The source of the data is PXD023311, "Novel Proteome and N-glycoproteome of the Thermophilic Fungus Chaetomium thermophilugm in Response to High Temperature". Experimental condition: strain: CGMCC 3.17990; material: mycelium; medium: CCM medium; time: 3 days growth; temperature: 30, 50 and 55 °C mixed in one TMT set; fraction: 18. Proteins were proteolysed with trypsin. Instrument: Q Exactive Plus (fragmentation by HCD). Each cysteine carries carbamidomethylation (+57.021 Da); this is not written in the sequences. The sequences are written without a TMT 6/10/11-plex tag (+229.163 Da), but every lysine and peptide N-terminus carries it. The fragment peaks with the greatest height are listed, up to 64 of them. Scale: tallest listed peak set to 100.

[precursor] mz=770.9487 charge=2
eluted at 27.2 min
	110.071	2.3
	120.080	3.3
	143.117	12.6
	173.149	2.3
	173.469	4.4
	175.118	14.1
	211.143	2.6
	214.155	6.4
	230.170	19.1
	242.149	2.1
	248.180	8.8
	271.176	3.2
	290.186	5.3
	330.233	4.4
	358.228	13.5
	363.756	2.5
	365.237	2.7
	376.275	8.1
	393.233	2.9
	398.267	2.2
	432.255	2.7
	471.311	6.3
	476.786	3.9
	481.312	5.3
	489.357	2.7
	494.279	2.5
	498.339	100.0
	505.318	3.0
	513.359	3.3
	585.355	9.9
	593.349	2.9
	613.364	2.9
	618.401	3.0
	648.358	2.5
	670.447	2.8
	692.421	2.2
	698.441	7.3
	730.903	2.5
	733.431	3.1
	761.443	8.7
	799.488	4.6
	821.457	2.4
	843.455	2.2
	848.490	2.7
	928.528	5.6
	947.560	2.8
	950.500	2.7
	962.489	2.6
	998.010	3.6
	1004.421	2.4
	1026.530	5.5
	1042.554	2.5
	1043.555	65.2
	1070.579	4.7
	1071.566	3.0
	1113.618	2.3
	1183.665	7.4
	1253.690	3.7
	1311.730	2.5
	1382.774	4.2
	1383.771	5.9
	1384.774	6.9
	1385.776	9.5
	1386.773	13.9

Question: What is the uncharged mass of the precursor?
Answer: Taking the proton mass 1.00728 off the m/z and then multiplying by 2 gives 1539.883 Da.

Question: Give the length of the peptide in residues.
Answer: Its length is 11 residues.

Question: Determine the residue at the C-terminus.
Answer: R, that is, arginine.

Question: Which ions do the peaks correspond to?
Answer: 175.118 y1; 211.143 internal PL; 230.170 cleaved tag; 271.176 y2-NH3; 330.233 a1; 358.228 b1; 471.311 b2; 481.312 y4-NH3; 498.339 y4; 585.355 b3; 613.364 y5; 670.447 a4; 698.441 b4; 799.488 b5; 843.455 y7; 928.528 b6; 1026.530 b7-NH3; 1043.555 b7; 1070.579 y9; 1183.665 y10; 1253.690 b9

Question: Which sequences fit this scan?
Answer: QLNLTEDPLLR (prob. 99%)
Probably co-isolated: YTVVEELTK (2+), giving 376.275 y1; 494.279 b2; 593.349 b3; 821.457 b5; 848.490 y5; 947.560 y6; 950.500 b6